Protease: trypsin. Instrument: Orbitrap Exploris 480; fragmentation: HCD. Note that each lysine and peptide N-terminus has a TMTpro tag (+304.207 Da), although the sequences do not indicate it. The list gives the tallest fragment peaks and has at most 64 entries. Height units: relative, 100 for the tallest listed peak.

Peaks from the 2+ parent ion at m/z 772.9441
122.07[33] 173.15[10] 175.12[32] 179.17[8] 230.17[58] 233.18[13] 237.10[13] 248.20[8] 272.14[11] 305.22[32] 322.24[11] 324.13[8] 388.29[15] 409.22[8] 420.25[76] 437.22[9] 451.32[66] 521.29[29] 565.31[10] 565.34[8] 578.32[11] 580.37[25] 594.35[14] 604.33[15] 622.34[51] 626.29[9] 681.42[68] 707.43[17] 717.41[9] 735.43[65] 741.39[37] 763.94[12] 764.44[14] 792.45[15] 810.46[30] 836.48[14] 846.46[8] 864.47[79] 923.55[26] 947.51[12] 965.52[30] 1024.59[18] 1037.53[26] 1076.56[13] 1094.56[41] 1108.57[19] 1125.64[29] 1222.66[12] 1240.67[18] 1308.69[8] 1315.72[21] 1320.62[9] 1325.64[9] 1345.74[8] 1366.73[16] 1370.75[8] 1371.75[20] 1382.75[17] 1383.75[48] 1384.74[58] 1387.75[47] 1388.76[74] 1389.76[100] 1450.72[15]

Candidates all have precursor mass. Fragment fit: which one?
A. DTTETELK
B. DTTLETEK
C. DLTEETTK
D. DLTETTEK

B fits best. b and y ions with a match: 8 for A, 14 for B, 4 for C and 8 for D.

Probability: 0.99
Interpreted peaks:
305.22  intact tag
420.25  b1
451.32  y1
521.29  b2
580.37  y2
594.35  a3
604.33  b3-H2O
622.34  b3
681.42  y3
707.43  a4
717.41  b4-H2O
735.43  b4
763.94  precursor-H2O^2
764.44  precursor-H2O^2 isotope
792.45  y4-H2O
810.46  y4
836.48  a5
846.46  b5-H2O
864.47  b5
923.55  y5
947.51  b6-H2O
965.52  b6
1024.59  y6
1076.56  b7-H2O
1094.56  b7
1125.64  y7